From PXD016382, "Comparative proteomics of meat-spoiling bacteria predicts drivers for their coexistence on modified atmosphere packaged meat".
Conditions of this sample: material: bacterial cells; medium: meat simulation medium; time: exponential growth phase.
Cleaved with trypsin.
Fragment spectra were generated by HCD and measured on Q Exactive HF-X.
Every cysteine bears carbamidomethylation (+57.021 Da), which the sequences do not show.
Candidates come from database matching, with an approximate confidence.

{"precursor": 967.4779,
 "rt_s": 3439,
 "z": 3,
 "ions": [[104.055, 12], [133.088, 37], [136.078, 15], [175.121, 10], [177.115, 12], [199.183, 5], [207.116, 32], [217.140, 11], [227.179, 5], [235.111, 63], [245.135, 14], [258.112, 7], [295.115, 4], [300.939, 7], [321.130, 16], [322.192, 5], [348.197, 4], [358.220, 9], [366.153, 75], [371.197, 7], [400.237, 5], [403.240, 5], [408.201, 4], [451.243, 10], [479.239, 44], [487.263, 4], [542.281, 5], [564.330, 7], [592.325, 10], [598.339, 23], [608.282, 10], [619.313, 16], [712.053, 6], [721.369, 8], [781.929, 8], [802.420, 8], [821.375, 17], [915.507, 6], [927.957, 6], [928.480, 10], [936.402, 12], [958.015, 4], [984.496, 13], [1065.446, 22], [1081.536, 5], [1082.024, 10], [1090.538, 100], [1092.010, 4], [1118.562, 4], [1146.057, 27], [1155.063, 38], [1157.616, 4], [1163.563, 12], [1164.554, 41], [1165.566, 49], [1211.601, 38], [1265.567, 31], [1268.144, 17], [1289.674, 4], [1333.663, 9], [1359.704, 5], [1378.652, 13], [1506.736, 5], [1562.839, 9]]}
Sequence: AYMLIEPDLSFNKITVEDSDSEVER
Assignment confidence: very strong
Formula: C126H198N30O46S; Theoretical neutral mass: 2899.3797 Da; Explained intensity: 70%; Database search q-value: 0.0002; Protein: Phosphoenolpyruvate-protein phosphotransferase (ptsP, A0A5F0N0H4); Position in protein: 19-43; Species: Carnobacterium divergens; Order taken from the database: A1-Y2, P7-D8, S10-N12, T15-V16, S19-D20, S21-E22, V23-E24
Marked peaks: imm. M 104.055; imm. Y 136.078; y1 175.121; internal LI-CO 199.183; a2 207.116; internal ML-CO 217.140; internal LI 227.179; b2 235.111; internal ML 245.135; internal YM 295.115; internal LSF 348.197; internal MLI 358.220; b3 366.153; y3 403.240; internal YML 408.201; a4 451.243; b4 479.239; internal MLIE 487.263; a5 564.330; b5 592.325; y5 619.313; b6 721.369; y7 821.375; y16²⁺ 927.957; y8 936.402; y17²⁺ 984.496; y9 1065.446; y19-H2O²⁺ 1081.536; y19-NH3²⁺ 1082.024; y19²⁺ 1090.538; y20-H2O²⁺ 1146.057; y20²⁺ 1155.063; y21²⁺ 1211.601; y11 1265.567; y22²⁺ 1268.144; y23²⁺ 1333.663; y12 1378.652; y13 1506.736